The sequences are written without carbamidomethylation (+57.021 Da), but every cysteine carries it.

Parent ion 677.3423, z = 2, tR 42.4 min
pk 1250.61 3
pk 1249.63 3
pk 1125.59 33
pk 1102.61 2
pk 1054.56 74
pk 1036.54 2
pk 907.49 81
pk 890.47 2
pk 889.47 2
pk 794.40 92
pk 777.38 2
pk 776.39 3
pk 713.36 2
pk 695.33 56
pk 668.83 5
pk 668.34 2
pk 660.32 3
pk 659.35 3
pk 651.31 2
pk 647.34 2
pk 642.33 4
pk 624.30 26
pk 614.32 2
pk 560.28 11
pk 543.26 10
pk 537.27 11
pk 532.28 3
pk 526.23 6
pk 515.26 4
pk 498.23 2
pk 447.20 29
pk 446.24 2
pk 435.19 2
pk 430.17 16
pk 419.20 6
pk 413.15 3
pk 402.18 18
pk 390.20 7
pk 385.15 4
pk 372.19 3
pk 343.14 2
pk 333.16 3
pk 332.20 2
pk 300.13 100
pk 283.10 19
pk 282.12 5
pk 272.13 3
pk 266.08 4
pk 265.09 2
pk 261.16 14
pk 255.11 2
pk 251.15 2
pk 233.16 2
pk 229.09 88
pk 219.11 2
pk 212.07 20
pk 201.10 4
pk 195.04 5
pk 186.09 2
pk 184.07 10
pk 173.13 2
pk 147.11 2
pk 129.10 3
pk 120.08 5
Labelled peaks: 300.13: b3; 794.40: y7; 229.09: b2; 907.49: y8; 1054.56: y9; 695.33: y6; 1125.59: y10; 447.20: b4; 624.30: y5; 212.07: b2-17; 283.10: b3-17; 430.17: b4-17; 261.16: y2; 560.28: b5; 537.27: y4; 543.26: b5-17; 390.20: y3; 419.20: a4; 282.12: b3-18; 120.08: imm(F); 668.83: p-17^2; 201.10: a2; 642.33: b6-17; 659.35: b6; 372.19: y3-18; 129.10: y1-18; 272.13: a3; 333.16: int NAF; 532.28: a5; 776.39: y7-18; 435.19: int ASFE; 332.20: int AFI; 147.11: y1; 713.36: b7-17; 777.38: y7-17; 890.47: y8-17; 219.11: int AF; 446.24: int NAFI; 186.09: int NA; 889.47: y8-18; 1036.54: y9-18
Best candidate: NNAFIVASFENK
How sure: near certain
Alternatives: none
PTMs: none; Precursor error: -1.8 ppm; Explained intensity: 90%; Bond coverage: 10 of 11

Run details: Sample conditions: run type: standard. Ions fragmented via HCD. Sample: chemically synthesised peptides.